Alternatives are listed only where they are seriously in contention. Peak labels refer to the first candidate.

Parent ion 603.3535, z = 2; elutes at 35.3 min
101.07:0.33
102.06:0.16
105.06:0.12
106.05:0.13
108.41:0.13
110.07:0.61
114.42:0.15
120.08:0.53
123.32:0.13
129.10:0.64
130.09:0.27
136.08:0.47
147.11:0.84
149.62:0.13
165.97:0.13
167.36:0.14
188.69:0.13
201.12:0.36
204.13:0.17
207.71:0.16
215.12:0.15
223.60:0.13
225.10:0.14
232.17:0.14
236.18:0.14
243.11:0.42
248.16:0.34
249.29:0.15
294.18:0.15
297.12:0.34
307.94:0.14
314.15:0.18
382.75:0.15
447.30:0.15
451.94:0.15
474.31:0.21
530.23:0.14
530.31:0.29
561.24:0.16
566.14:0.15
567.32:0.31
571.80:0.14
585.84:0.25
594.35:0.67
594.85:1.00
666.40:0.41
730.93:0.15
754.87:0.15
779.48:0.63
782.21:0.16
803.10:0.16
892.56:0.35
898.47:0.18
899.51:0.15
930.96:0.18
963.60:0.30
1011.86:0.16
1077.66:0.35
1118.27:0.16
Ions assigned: 147.11 [y1 +K], 248.16 [y2 +T], 567.32 [y4 +RY], 666.40 [y5 +V], 779.48 [y6 +L], 892.56 [y7 +L], 963.60 [y8 +A], 1077.66 [y9 +N], 243.11 [b2 +QN], 314.15 [b3 +A], 530.31 [b9++], 129.10 [y1-H2O], 130.09 [y1-NH3], 225.10 [b2-H2O], 297.12 [b3-NH3], 101.07 [a1], 215.12 [a2], 594.35 [parent-H2O++], 594.85 [parent-NH3++], 136.08 [Y immonium]
Hits:
1) QNALLVRYTK (confidence 99%)
Modified residues: none | Chemical formula: C54H92N16O15 | Theoretical neutral mass: 1204.6928 Da | Protein's organism: Homo sapiens | Order not shown by the fragments: R7-Y8

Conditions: The material is from Homo sapiens. Fragmentation mode: HCD.